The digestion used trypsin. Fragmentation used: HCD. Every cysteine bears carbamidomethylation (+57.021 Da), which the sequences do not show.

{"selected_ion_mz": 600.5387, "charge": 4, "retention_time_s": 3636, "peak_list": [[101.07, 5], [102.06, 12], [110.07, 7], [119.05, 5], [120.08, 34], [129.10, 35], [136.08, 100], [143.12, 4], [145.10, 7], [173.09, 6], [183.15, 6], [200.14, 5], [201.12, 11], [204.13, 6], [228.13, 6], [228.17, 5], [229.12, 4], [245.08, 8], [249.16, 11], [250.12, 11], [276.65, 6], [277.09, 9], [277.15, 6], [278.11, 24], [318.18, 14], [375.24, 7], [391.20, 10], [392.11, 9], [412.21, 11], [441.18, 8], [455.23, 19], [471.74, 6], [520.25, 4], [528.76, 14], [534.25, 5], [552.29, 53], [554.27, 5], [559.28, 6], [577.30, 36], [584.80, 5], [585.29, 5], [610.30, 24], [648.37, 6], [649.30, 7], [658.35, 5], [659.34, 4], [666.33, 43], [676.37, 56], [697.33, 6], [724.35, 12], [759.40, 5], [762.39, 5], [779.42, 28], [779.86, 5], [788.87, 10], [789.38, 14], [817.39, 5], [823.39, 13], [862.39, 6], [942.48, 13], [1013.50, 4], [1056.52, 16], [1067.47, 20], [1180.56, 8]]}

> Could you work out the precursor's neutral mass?
Neutral mass = 4 × (m/z − 1.00728) = 2398.126 Da.

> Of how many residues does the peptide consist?
Number of residues: 20.

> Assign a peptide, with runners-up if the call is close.
KVFSDVM[+15.9949]EDLYNYINPHNGK
Match probability: 0.99

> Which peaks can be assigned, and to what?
[(136.08, "imm(Y)"), (676.37, "b6"), (552.29, "y5"), (666.33, "y6"), (577.30, "b5"), (129.10, "y1-H2O"), (120.08, "imm(F)"), (779.42, "y7"), (610.30, "y10^2"), (278.11, "internal YN"), (1067.47, "b9"), (455.23, "y4"), (1056.52, "y9"), (318.18, "y3"), (789.38, "y13^2 M+1"), (528.76, "y9^2"), (942.48, "y8"), (823.39, "b7"), (102.06, "imm(E)"), (724.35, "y12^2"), (201.12, "internal DL-CO"), (249.16, "internal LY-CO"), (250.12, "internal YN-CO"), (412.21, "b7^2"), (391.20, "internal LYN"), (788.87, "y13^2"), (392.11, "internal M[+15.9949]ED"), (277.09, "internal M[+15.9949]E"), (441.18, "internal YNY"), (245.08, "internal ED"), (1180.56, "b10"), (649.30, "y6-NH3"), (110.07, "imm(H)"), (375.24, "b3"), (559.28, "b5-H2O"), (648.37, "a6"), (228.13, "internal IN"), (204.13, "y2"), (471.74, "y8^2"), (277.15, "internal LY"), (276.65, "y5^2"), (862.39, "y14^2"), (779.86, "y13-H2O^2"), (534.25, "b9^2"), (759.40, "b7-CH4SO"), (762.39, "y7-NH3"), (228.17, "b2"), (200.14, "internal IN-CO"), (659.34, "b6-NH3"), (229.12, "internal DL"), (520.25, "y9-NH3^2")]

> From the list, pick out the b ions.
b2, b3, b5, b6, b7, b9 and b10.

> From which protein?
Ribonucleoside-diphosphate reductase large subunit (RRM1, P23921), residues 92 to 111.